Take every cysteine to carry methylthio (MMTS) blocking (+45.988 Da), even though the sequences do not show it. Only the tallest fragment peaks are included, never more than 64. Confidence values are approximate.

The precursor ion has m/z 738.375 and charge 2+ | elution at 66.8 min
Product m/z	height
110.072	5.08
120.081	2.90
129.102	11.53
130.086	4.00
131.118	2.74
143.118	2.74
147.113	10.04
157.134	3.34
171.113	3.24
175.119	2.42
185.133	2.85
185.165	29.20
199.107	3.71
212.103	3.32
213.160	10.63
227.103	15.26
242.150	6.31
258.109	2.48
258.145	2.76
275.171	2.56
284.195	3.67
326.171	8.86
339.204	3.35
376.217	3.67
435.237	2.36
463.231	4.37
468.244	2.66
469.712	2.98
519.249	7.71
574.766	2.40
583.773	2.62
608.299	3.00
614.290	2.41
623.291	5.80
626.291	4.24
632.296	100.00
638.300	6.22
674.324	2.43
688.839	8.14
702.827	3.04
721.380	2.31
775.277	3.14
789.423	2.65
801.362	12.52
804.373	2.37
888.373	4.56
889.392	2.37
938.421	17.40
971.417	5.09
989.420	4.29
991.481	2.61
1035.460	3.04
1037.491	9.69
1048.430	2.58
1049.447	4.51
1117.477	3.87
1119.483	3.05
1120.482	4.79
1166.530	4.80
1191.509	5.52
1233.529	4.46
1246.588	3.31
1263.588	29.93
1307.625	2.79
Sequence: VLPEVHYCLTQK (0.99)
Chemical formula: C66H106N16O18S2 | Calculated mass: 1474.7312 Da | Matched intensity: 73% | Bonds covered: 10 of 11 | Protein match: Galactose-1-phosphate uridylyltransferase (Galt, P43424) | Residues: 360-371 | Species: Rattus norvegicus | Observed mass: 1474.735 Da
What each peak is: 110.072: immonium H, 129.102: y1-H2O+, 130.086: y1-NH3+, 147.113: y1+, 185.165: a2+, 199.107: internal-PE-CO, 213.160: b2+, 227.103: internal-PE, 258.145: y2-NH3+, 275.171: y2+, 326.171: internal-PEV, 376.217: y3+, 463.231: internal-PEVH, 469.712: y7++, 519.249: y8++, 574.766: y9-H2O++, 583.773: y9++, 623.291: y10-H2O++, 626.291: internal-PEVHY, 632.296: y10++, 638.300: y5+, 688.839: y11++, 801.362: y6+, 938.421: y7+, 1037.491: y8+, 1166.530: y9+, 1263.588: y10+

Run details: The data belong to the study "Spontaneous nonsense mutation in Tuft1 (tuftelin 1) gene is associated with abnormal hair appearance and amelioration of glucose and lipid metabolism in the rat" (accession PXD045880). The specimen is from Rattus norvegicus. The sample: strain: BXH6 recombinant inbred; material: liver; genotype: Tuft1 nonsense mutant. enzyme=trypsin. MS2 spectra: HCD, acquired on Orbitrap Exploris 480.